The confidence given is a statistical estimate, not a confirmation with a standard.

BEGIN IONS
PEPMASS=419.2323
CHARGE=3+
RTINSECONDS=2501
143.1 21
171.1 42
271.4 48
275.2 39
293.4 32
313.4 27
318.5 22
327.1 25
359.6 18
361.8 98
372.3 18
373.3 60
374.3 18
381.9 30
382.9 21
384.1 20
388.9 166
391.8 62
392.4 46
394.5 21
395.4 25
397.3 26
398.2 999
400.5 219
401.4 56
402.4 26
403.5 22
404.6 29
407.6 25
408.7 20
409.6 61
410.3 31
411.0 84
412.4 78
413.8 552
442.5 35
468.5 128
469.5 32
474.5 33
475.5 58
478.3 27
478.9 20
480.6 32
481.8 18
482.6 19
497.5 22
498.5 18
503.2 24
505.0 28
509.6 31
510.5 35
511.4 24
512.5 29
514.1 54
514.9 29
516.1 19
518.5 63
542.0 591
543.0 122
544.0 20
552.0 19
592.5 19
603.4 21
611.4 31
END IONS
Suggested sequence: NGPGMLVLTPTR (prob. 45%) or other (prob. 55%)
Fragment ions: 400.5 is y7++, 373.3 is y3, 374.3 is y3 iso1

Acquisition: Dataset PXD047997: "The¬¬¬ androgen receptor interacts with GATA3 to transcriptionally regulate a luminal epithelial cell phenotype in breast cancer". The origin of the sample is Homo sapiens. Sample details: material: breast cancer cell line chromatin; extract: chromatin immunoprecipitation (RIME). Digested with trypsin. Fragmentation by CID; spectra measured on LTQ Orbitrap Velos. The fragment scans are low resolution (about ±0.5 m/z).